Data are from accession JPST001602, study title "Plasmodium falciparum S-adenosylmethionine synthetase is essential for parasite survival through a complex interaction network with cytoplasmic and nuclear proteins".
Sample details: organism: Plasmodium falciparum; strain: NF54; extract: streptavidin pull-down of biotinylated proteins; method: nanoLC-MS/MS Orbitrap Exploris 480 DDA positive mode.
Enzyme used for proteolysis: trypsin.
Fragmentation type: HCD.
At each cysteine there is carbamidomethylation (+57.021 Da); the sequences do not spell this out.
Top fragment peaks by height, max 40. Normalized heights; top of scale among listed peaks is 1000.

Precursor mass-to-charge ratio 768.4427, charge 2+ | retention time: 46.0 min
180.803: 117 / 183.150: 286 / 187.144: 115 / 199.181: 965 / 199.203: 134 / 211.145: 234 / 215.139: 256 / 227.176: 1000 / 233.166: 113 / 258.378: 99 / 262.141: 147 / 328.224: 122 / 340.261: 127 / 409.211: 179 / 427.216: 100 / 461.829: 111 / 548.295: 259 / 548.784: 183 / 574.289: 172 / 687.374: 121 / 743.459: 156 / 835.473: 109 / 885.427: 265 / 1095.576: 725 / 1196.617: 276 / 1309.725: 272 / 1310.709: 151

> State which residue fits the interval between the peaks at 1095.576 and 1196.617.
The gap amounts to 101.041; the matching residue is threonine (T) at residue mass 101.048.

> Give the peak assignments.
m/z 183.150: int. PI-28
m/z 187.144: int. LT-28
m/z 199.181: a2
m/z 211.145: int. PI
m/z 215.139: int. LT
m/z 227.176: b2
m/z 262.141: y2
m/z 328.224: int. ILT
m/z 340.261: b3
m/z 409.211: y3
m/z 548.295: y9^2+
m/z 574.289: int. PISEF
m/z 687.374: int. PISEFI
m/z 885.427: y7
m/z 1095.576: y9
m/z 1196.617: y10
m/z 1309.725: y11

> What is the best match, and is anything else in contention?
* IILTPISEFIFDK (99%)

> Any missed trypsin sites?
No site was missed.